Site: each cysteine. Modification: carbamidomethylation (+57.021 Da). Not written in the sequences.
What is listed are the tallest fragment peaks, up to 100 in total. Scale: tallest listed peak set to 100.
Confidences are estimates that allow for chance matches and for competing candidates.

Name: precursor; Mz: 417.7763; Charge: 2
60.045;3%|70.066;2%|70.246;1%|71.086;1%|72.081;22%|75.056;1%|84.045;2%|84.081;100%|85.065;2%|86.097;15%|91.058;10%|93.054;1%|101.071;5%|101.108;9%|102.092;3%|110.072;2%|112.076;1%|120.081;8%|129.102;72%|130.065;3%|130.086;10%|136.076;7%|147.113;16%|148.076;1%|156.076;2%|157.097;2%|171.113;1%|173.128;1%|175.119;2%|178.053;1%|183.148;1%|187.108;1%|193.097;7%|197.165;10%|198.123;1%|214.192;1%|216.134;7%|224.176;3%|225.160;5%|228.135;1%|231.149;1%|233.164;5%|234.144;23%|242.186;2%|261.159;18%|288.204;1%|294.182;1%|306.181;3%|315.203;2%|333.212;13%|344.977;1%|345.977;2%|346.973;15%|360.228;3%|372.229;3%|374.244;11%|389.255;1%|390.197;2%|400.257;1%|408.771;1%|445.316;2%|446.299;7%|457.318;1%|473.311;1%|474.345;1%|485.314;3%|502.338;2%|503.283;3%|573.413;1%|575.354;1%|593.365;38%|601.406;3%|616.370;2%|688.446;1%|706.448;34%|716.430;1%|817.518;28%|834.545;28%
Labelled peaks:
m/z 84.081: immonium K-NH3
m/z 129.102: y1-H2O+
m/z 593.365: y5+
m/z 706.448: y6+
m/z 834.545: p+
m/z 234.144: y2+
m/z 72.081: immonium V
m/z 147.113: y1+
m/z 86.097: immonium L/I
m/z 333.212: y3+
m/z 374.244: internal LFL
m/z 130.086: y1-NH3+
m/z 101.108: a1+
m/z 120.081: immonium F
m/z 216.134: y2-H2O+
m/z 446.299: y4+
m/z 225.160: b2-NH3+
m/z 601.406: b5+
m/z 224.176: b2-H2O+
m/z 372.229: b3-NH3+
m/z 60.045: immonium S
m/z 485.314: b4-NH3+
m/z 360.228: internal FLV
m/z 502.338: b4+
m/z 242.186: b2+
m/z 315.203: y3-H2O+
m/z 389.255: b3+
m/z 214.192: a2+
m/z 575.354: y5-H2O+
m/z 408.771: p-H2O++
m/z 573.413: a5+
m/z 473.311: internal LFLV
m/z 474.345: a4+
Shortlist: {"KLFLVSK": "99%"}
Mods: none
Elemental formula: C41H71N9O9
Calculated monoisotopic mass: 833.5375 Da
Precursor mass error: +0.7 ppm
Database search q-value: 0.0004
Order not fixed by the main ion series: none

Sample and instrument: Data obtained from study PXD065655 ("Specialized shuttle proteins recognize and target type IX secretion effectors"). The sample was sourced from Flavobacterium johnsoniae. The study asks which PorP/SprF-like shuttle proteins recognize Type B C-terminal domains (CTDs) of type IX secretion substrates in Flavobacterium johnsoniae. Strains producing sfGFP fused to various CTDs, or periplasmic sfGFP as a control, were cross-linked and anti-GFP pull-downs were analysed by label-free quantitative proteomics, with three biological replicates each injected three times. The sample: strain: CJ1827 (streptomycin-resistant derivative of ATCC 17061); material: cell lysate; medium: Casitone Yeast Extract (CYE); extract: anti-GFP co-immunoprecipitation after DSSO cross-linking. Digestion: trypsin. Spectra were acquired on Q Exactive Plus. These are deconvoluted peaks, so an ion of higher charge, the precursor included, can appear at its 1+ m/z.